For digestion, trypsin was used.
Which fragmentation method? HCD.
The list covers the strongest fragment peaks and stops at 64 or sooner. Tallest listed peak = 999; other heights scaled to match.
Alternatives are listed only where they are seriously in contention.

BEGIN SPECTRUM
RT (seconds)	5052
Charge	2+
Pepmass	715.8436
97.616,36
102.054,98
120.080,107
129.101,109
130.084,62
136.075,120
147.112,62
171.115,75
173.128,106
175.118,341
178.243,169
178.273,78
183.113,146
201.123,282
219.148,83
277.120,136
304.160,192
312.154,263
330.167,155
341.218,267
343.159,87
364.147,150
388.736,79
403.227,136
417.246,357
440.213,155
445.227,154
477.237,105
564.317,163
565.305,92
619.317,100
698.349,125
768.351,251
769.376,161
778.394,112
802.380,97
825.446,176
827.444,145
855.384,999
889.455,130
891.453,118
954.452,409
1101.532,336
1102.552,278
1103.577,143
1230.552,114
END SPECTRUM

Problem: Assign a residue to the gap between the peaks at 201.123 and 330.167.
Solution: The observed gap, 129.044, agrees with the residue mass of glutamate (E), 129.043.

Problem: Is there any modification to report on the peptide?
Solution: The answer is no.

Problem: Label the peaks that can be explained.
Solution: 175.118 -> y1 +R, 403.227 -> y3 +LD, 768.351 -> y6 +SYD, 855.384 -> y7 +S, 954.452 -> y8 +V, 1101.532 -> y9 +F, 1230.552 -> y10 +E, 201.123 -> b2 +LS, 330.167 -> b3 +E, 477.237 -> b4 +F, 183.113 -> b2-H2O, 312.154 -> b3-H2O, 173.128 -> a2, 277.120 -> internal-EF, 364.147 -> internal-SEF, 102.054 -> Imm-E, 120.080 -> Imm-F, 136.075 -> Imm-Y

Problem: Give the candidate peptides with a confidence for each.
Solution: LSEFVSSYDLDR
How sure: 0.99

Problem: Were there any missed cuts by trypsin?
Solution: None.